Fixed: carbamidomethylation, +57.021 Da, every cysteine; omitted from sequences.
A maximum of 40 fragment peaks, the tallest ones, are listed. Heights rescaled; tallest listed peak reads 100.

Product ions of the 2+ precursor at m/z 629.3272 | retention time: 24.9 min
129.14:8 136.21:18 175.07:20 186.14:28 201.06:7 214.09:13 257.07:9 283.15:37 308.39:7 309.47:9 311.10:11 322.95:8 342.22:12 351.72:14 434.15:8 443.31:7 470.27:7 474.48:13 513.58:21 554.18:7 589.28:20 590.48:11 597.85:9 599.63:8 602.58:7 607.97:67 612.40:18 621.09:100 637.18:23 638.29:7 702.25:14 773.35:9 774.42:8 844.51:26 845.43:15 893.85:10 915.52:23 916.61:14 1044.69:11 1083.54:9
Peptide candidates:
1. NVQAAALDNQGR at M+1 0.80
Precursor neutral mass: 1256.640 Da (M+1 peak)
Annotated peaks: 175.07 -> y1, 589.28 -> y5, 702.25 -> y6, 351.72 -> y6²⁺, 773.35 -> y7, 844.51 -> y8, 915.52 -> y9, 214.09 -> b2, 342.22 -> b3, 186.14 -> a2, 845.43 -> y8 13C, 916.61 -> y9 13C

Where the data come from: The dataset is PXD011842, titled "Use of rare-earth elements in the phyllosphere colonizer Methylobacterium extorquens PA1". This one is from Methylorubrum extorquens PA1. Conditions of this sample: strain: PA1; material: bacterial cells. Protein digestion was performed with trypsin. The fragmentation method was HCD, and the measurements were made on Orbitrap Fusion. Expect fragment mass errors of up to 0.5 m/z.